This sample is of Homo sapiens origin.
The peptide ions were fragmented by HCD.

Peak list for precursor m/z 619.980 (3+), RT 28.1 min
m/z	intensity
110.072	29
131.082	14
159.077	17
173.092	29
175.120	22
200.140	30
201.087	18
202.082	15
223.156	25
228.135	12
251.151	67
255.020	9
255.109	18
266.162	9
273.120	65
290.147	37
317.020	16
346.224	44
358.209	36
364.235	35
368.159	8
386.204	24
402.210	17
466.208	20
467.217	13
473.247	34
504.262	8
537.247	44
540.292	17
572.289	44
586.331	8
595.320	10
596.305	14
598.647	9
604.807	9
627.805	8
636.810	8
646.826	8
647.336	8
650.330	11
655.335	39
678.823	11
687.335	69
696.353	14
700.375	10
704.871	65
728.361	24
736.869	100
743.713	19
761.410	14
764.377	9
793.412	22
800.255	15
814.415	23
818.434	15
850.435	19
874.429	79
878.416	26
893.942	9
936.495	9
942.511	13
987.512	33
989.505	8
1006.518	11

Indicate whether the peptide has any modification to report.
Yes, it has oxidation on M16.

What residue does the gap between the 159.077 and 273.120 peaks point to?
A gap of 114.043 fits asparagine (N), residue mass 114.043.

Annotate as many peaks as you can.
110.072 is imm(H), 131.082 is a2, 159.077 is b2, 175.120 is y1, 200.140 is int NI-CO, 202.082 is int SN, 228.135 is int NI, 255.109 is b3-H2O, 266.162 is int HK, 273.120 is b3, 358.209 is a4, 368.159 is int TEH, 386.204 is b4, 402.210 is y4-CH4SO, 466.208 is y4, 473.247 is y5-CH4SO, 537.247 is y5, 540.292 is y10-CH4SO²⁺, 572.289 is y10²⁺, 586.331 is y6-CH4SO, 596.305 is y16³⁺, 598.647 is parent-CH4SO³⁺, 604.807 is b11²⁺, 627.805 is y11-H2O²⁺, 636.810 is y11²⁺, 650.330 is y6, 655.335 is y12-CH4SO²⁺, 678.823 is y12-NH3²⁺, 687.335 is y12²⁺, 700.375 is y7-CH4SO, 704.871 is y13-CH4SO²⁺, 728.361 is y13-NH3²⁺, 736.869 is y13²⁺, 761.410 is y14-CH4SO²⁺, 764.377 is y7, 793.412 is y14²⁺, 814.415 is y8-CH4SO, 818.434 is y15-CH4SO²⁺, 850.435 is y15²⁺, 878.416 is y8, 893.942 is y16²⁺, 942.511 is y9-CH4SO, 1006.518 is y9

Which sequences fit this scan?
ASNIVTEHKNNLASGM(+15.99)R [almost certain]